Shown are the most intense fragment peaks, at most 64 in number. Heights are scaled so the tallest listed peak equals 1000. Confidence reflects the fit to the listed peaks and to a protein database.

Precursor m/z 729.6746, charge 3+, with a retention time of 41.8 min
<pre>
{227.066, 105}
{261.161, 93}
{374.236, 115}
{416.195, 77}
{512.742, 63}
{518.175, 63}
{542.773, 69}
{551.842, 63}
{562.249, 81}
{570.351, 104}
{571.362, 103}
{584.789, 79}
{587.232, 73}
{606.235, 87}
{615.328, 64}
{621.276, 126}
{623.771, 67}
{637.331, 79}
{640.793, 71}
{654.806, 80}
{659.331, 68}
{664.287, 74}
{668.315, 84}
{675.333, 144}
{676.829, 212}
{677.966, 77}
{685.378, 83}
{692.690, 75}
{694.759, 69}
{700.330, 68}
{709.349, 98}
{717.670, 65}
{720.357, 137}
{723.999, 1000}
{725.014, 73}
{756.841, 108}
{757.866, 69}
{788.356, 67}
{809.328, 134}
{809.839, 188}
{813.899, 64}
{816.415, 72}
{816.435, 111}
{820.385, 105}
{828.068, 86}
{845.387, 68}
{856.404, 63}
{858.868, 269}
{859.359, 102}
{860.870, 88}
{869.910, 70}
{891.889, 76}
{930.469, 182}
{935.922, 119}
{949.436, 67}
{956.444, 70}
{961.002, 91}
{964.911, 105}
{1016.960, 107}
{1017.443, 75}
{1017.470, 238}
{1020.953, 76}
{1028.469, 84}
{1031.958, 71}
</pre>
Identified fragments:
mz,ion
374.236,y3 +NIK
570.351,y5 +VP
685.378,y6 +D
816.435,y7 +M
930.469,y8 +N
584.789,y10^2 +TH
676.829,y12^2 +PS
756.841,y13^2 +C[Carbamidomethyl]
1016.960,y17^2
562.249,b4
675.333,b5 +I
809.328,b13^2
858.868,b14^2 +V
1020.953,b17^2 +PNI
668.315,y12-NH3^2
723.999,precursor-NH3^3
1017.470,y17^2 M+1
Match: [Delta:H(2)C(2)]-KYEDIC[Carbamidomethyl]PSTHNMDVPNIK
How sure: 75%
Other contenders: none

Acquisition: Source organism: Homo sapiens. Recorded for this sample: material: esophagogastric junction tissue. The peptides result from digestion with trypsin. Instrument for these spectra: autoflex.